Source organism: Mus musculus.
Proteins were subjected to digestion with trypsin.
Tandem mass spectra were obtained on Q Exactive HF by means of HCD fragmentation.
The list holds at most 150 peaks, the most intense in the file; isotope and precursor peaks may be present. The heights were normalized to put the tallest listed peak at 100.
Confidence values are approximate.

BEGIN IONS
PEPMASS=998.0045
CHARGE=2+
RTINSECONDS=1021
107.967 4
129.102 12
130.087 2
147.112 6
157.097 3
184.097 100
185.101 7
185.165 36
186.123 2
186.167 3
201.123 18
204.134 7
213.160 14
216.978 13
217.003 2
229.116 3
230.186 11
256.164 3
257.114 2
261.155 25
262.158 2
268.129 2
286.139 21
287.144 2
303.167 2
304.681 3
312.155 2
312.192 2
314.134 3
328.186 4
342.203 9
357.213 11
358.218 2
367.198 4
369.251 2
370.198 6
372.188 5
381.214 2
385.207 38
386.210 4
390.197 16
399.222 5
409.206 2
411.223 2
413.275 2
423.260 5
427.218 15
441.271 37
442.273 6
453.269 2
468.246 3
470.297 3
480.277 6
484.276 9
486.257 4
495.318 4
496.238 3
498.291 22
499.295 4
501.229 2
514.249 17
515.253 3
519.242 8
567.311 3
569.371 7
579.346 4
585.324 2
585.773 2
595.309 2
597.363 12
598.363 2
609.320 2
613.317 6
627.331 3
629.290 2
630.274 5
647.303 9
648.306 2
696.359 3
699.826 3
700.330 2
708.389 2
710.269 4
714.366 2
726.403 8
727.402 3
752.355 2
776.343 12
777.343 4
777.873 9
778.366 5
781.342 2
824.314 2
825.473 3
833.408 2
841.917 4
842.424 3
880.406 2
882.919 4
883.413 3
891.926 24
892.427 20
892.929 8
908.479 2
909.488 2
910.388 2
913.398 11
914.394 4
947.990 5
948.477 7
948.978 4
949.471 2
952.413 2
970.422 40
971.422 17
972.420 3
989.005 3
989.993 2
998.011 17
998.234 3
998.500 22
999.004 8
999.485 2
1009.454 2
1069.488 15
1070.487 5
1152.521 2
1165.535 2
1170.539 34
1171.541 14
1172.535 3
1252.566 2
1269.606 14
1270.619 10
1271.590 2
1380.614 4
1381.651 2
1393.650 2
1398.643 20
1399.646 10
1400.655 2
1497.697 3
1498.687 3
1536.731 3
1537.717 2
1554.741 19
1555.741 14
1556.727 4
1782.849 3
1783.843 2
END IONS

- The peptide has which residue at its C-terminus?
  Lysine, i.e. K.

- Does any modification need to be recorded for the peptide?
  Reportable modification: yes; succinylation on K3.

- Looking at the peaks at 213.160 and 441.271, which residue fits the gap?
  The distance between the peaks is 228.111, which fits the residue mass of lysine (K) with succinylation, 228.111.

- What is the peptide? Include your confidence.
  VIK(succ)GVEVTVGHEQEEGGK
Certainty: 99%

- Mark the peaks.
  - y1-H2O, 129.102
- y1-NH3, 130.087
- y1, 147.112
- internal-GV, 157.097
- a2, 185.165
- y2-H2O, 186.123
- a2 M+1, 186.167
- internal-VT, 201.123
- y2, 204.134
- b2, 213.160
- internal-VE, 229.116
- y3, 261.155
- y3 M+1, 262.158
- internal-K(succ)G, 286.139
- internal-K(succ)G M+1, 287.144
- internal-VEV, 328.186
- internal-IK(succ), 342.203
- internal-VTVG, 357.213
- internal-VTVG M+1, 358.218
- y4-H2O, 372.188
- internal-K(succ)GV, 385.207
- internal-K(succ)GV M+1, 386.210
- y4, 390.197
- internal-IK(succ)G, 399.222
- a3, 413.275
- b3-H2O, 423.260
- b3, 441.271
- b3 M+1, 442.273
- a4, 470.297
- b4-H2O, 480.277
- b4, 498.291
- b4 M+1, 499.295
- y5-H2O, 501.229
- internal-K(succ)GVE, 514.249
- internal-K(succ)GVE M+1, 515.253
- y5, 519.242
- b5-H2O, 579.346
- y11^2, 585.773
- b5, 597.363
- b5 M+1, 598.363
- y6-H2O, 629.290
- y6-NH3, 630.274
- y6, 647.303
- y6 M+1, 648.306
- y13^2, 699.826
- y13^2 M+1, 700.330
- b6-H2O, 708.389
- b6, 726.403
- b6 M+1, 727.402
- y7, 776.343
- y7 M+1, 777.343
- y15^2, 777.873
- b7, 825.473
- y16-H2O^2, 882.919
- y16-H2O^2 M+1, 883.413
- y16^2, 891.926
- y16^2 M+1, 892.427
- y16^2 M+2, 892.929
- y8, 913.398
- y8 M+1, 914.394
- y17^2, 948.477
- y17^2 M+1, 948.978
- y9-H2O, 952.413
- y9, 970.422
- y9 M+1, 971.422
- y9 M+2, 972.420
- precursor-H2O^2, 989.005
- precursor^2, 998.011
- y10, 1069.488
- y10 M+1, 1070.487
- y11-H2O, 1152.521
- y11, 1170.539
- y11 M+1, 1171.541
- y11 M+2, 1172.535
- y12-NH3, 1252.566
- y12, 1269.606
- y12 M+1, 1270.619
- y13, 1398.643
- y13 M+1, 1399.646
- y13 M+2, 1400.655
- y15-H2O, 1536.731
- y15, 1554.741
- y15 M+1, 1555.741
- y16, 1782.849
- y16 M+1, 1783.843

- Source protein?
  Glutamine amidotransferase-like class 1 domain-containing protein 3, mitochondrial (Gatd3, Q9D172), residues 184 to 201 (other genes whose proteins hold it: 1).

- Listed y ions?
  y1, y2, y3, y4, y5, y6, y7, y8, y9, y10, y11, y12, y13, y15, y16 and y17.

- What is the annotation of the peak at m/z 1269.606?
  Peak at m/z 1269.606, assigned y12: the last 12 residues (VTVGHEQEEGGK), charge 1+.

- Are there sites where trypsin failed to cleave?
  No missed sites.